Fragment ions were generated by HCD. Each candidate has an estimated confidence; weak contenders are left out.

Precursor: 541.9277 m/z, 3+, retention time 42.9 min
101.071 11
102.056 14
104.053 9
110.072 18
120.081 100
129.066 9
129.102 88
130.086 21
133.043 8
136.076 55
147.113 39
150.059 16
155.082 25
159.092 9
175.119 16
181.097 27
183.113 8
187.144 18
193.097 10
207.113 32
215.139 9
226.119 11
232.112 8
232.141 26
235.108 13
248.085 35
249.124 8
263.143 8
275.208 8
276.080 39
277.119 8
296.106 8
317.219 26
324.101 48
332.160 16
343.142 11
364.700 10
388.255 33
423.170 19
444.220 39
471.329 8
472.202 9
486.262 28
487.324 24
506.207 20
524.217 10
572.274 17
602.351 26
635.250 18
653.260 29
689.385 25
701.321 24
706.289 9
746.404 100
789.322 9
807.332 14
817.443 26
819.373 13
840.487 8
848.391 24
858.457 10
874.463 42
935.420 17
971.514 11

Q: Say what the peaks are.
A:
147.113  y1 +K
317.219  y3 +GI
388.255  y4 +A
487.324  y5 +V
602.351  y6 +D
689.385  y7 +S
746.404  y8 +G
817.443  y9 +A
874.463  y10 +G
971.514  y11 +P
486.262  y11++
324.101  b2 +YC[Carbamidomethyl]
423.170  b3 +V
524.217  b4 +T
653.260  b5 +E
807.332  b7 +PG
129.102  y1-H2O
130.086  y1-NH3
364.700  y8-H2O++
506.207  b4-H2O
635.250  b5-H2O
789.322  b7-H2O
296.106  a2
101.071  GA-CO internal
129.066  GA internal
155.082  PG internal
226.119  PGA internal
102.056  immonium E
133.043  immonium C(cam)
136.076  immonium Y

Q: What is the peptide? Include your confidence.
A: YC[Carbamidomethyl]VTEPGAGSDVAGIK
ID confidence: firm, 99%

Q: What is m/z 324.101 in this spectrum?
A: Ion b2 is the peak at m/z 324.101: the first 2 residues (YC), charge 1+.

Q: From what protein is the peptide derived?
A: Medium-chain specific acyl-CoA dehydrogenase, mitochondrial (ACADM, P11310), residues 158 to 173.

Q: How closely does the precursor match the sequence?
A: The m/z calculates to 541.9276, so the error is +0.2 ppm.

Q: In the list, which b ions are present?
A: b2, b3, b4, b5 and b7.